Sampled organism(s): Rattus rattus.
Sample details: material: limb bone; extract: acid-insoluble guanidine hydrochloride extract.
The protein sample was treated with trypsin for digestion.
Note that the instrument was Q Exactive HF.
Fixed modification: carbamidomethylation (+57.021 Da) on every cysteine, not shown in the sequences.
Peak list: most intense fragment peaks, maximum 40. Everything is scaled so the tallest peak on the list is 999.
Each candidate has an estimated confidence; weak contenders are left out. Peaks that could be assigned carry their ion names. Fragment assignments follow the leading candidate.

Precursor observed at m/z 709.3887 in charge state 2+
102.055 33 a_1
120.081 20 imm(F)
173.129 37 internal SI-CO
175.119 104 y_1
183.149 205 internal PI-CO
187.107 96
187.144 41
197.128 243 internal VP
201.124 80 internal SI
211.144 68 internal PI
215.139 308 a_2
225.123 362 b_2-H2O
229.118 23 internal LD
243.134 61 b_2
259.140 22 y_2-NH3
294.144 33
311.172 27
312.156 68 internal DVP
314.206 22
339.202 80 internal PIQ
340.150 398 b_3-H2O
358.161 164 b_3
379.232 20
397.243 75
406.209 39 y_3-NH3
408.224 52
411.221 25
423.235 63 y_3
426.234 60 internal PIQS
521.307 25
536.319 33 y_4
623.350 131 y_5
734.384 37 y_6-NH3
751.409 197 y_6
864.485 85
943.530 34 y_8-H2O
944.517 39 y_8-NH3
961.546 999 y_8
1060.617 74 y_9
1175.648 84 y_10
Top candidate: ELDVPIQSIFTR (99%)
PTMs: none
Formula: C64H104N16O20
Bond coverage: 8 of 11
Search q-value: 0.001
Termini: one end was not made by the enzyme
Stretches of unproven order: E1-L2, P5-I6, F10-T11